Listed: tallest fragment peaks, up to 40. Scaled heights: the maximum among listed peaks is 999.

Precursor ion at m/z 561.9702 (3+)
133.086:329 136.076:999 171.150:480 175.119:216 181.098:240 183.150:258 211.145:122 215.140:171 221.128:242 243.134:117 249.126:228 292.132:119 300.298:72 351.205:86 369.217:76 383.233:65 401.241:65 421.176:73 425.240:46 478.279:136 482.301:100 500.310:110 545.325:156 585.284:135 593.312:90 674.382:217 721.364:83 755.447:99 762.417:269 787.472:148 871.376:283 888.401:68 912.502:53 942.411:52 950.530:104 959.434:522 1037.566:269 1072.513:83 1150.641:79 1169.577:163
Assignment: YQEIISYIEEIKR (almost certain, 99%)
Elemental formula: C77H122N18O24 | Precursor error: +0.5 ppm | Bonds covered: 8 of 12 | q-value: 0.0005 | Protein: Filament assembling protein, putative (PF3D7_0803200, Q8IAN2) | Species: Plasmodium falciparum | Order not shown by the fragments: Y1-Q2, E9-K12
Ions assigned:
136.076 → immonium Y
1037.566 → y8
674.382 → y5
175.119 → y1
787.472 → y6
292.132 → b2
950.530 → y7
1150.641 → y9
421.176 → b3

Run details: Organism of origin: Plasmodium falciparum 3D7. Enzyme: trypsin. Fragmentation: HCD; instrument: Q Exactive HF-X.